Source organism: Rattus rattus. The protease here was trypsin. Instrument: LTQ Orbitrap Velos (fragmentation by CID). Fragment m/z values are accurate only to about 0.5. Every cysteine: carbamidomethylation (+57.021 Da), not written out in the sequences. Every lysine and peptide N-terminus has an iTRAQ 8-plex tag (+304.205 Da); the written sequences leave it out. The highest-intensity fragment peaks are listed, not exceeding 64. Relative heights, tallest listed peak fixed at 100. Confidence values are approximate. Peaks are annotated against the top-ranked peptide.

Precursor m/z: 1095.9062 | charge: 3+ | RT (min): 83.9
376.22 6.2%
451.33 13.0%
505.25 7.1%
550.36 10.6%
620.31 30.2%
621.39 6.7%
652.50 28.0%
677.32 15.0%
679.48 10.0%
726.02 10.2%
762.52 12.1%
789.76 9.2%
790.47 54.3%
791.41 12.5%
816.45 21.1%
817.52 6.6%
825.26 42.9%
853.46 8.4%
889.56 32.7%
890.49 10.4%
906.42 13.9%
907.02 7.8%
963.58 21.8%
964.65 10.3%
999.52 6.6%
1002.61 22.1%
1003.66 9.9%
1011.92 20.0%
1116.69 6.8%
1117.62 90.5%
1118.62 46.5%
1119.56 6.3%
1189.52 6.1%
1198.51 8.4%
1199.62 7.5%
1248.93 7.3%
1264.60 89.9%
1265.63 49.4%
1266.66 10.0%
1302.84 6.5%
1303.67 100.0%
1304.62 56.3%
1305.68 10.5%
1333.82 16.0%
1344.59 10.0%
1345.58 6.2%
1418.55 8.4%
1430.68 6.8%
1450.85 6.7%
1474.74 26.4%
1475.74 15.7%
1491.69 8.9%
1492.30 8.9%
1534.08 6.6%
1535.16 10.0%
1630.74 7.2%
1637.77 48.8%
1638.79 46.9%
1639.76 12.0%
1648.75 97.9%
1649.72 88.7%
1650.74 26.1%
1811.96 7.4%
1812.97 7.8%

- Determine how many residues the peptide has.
  Residues: 23.

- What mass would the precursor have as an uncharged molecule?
  The neutral mass is 3284.697 Da, from (m/z − 1.00728) × 3.

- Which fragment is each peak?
  376.22 (b1), 451.33 (y1), 505.25 (b2), 550.36 (y2), 620.31 (b3), 621.39 (b3 iso1), 652.50 (y8++), 677.32 (b4), 679.48 (y3), 726.02 (y9++), 762.52 (a5 or y16+++), 790.47 (b5), 791.41 (b5 iso1), 816.45 (y4), 817.52 (y4 iso1), 825.26 (y11++), 889.56 (b6), 890.49 (b6 iso1), 906.42 (y12++), 963.58 (y5), 964.65 (y5 iso1), 1002.61 (b7), 1003.66 (b7 iso1), 1011.92 (y14++), 1117.62 (b8), 1118.62 (b8 iso1), 1189.52 (y7-NH3), 1248.93 (y18++), 1264.60 (b9), 1265.63 (b9 iso1), 1303.67 (y8), 1304.62 (y8 iso1), 1333.82 (y20++), 1418.55 (b22++), 1450.85 (y9), 1474.74 (b11), 1475.74 (b11 iso1), 1630.74 (y11-H2O), 1637.77 (b12), 1638.79 (b12 iso1), 1648.75 (y11), 1649.72 (y11 iso1), 1811.96 (y12), 1812.97 (y12 iso1)

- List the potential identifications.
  {"AEDGIVLDFPLYPTFPQDFHEVK": "90%"}

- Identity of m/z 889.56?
  m/z 889.56 is labelled b6, which refers to the first 6 residues (AEDGIV), charge 1+.

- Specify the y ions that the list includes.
  y1, y2, y3, y4, y5, y8, y9, y11, y12, y14, y18 and y20.

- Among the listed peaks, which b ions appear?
  b1, b2, b3, b4, b5, b6, b7, b8, b9, b11, b12 and b22.